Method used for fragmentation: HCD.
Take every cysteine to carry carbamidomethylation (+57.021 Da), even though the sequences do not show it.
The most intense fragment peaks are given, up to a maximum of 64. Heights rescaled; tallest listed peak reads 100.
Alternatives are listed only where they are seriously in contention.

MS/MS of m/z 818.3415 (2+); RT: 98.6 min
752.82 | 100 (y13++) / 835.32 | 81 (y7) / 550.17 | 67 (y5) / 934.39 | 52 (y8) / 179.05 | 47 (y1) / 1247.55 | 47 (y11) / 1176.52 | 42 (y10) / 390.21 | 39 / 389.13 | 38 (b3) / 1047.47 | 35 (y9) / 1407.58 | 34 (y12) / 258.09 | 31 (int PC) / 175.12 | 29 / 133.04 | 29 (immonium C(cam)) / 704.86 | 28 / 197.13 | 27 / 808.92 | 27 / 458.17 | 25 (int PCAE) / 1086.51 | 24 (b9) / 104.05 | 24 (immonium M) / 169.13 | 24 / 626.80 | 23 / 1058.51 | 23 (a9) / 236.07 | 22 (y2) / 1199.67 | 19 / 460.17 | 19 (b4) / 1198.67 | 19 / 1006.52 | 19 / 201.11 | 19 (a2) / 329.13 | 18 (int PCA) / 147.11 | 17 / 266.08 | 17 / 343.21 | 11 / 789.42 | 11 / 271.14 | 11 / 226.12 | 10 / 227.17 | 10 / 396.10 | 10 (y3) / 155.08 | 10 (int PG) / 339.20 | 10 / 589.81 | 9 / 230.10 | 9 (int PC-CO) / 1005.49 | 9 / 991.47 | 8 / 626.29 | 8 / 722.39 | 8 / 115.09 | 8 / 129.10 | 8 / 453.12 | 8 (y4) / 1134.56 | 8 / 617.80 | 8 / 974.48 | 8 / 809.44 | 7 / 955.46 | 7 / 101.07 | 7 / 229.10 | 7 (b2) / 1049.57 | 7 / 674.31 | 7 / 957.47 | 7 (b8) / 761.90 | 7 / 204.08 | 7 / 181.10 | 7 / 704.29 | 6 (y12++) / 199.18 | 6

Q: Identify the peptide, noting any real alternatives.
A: MPCAELVREPGCGC (confidence 99%)